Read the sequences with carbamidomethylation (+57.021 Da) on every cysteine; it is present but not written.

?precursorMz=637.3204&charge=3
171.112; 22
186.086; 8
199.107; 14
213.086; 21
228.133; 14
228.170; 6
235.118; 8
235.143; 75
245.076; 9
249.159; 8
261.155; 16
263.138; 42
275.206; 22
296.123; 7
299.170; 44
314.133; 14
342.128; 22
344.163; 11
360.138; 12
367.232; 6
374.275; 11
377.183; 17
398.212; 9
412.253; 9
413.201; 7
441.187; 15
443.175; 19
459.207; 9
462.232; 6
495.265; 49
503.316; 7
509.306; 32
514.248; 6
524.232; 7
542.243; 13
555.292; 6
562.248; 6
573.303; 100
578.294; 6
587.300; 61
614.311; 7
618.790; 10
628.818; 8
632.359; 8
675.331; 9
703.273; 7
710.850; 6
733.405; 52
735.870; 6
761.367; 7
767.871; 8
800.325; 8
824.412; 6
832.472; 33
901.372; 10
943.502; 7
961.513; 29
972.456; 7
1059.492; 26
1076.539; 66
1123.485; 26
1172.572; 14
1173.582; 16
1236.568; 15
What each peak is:
a2+: 235.143
y2+: 261.155
b2+: 263.138
internal INA: 299.170
y3+: 398.212
internal INAL: 412.253
internal YINA: 462.232
y4+: 495.265
y9++: 562.248
y10++: 618.790
y11++: 675.331
y12++: 710.850
y13-CH4SO++: 735.870
y6+: 761.367
y13++: 767.871
y14++: 824.412
y8-CH4SO+: 972.456
y9-CH4SO+: 1059.492
y9+: 1123.485
y10-CH4SO+: 1172.572
y10-CH4SO+ isotope: 1173.582
y10+: 1236.568
Shortlist:
#1 VYINALLSM(ox)QEHPHNK: 99%
Modified residues: oxidation on M9 | Theoretical neutral mass: 1908.9516 Da | Precursor mass error: -6.4 ppm | Matched intensity: 35% | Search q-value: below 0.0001 | From protein: Uncharacterized protein (Fjoh_4154, A5FCA6) | Residues: 351-366 | Taxon: Flavobacterium johnsoniae | Measured neutral mass: 1908.939 Da | Residues the ladder does not order: V1-Y2, S8-Q10, E11-H12, N15-K16

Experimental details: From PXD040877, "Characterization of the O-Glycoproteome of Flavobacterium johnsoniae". Species of origin: Flavobacterium johnsoniae UW101. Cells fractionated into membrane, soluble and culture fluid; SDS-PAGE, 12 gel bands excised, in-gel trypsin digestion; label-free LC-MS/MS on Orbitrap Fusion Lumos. The protease here was trypsin. Acquisition instrument: Orbitrap Fusion Lumos.